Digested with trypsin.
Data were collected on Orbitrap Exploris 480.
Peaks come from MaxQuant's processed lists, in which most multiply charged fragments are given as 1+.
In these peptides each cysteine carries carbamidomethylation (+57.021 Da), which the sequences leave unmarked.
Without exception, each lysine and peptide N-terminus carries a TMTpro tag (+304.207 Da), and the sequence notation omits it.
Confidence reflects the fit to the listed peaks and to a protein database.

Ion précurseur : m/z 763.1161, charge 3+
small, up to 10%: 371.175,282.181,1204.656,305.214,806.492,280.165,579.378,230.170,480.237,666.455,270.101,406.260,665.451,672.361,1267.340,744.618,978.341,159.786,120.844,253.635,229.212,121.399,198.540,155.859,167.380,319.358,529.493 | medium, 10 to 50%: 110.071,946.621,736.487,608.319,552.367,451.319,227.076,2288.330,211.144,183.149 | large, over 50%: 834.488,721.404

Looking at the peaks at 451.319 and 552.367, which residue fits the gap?
gap=101.048; residue=threonine (T); residue mass=101.048

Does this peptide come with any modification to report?
Nope.

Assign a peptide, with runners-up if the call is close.
TSDLIPLCHPLALTK
ID confidence: secure

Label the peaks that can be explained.
451.319 → y1
552.367 → y2
665.451 → y3
736.487 → y4
946.621 → y6
406.260 → b1
608.319 → b3
721.404 → b4
834.488 → b5
1204.656 → b8
806.492 → a5
183.149 → int IP-CO
211.144 → int IP
282.181 → int PLA
371.175 → int PLC
110.071 → H immonium
305.214 → cleaved tag

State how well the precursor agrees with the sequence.
Calculation gives m/z 763.1162, hence an error of -0.1 ppm.

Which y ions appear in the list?
y1, y2, y3, y4 and y6.

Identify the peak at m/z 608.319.
Ion b3 is the peak at m/z 608.319: the first 3 residues (TSD), charge 1+.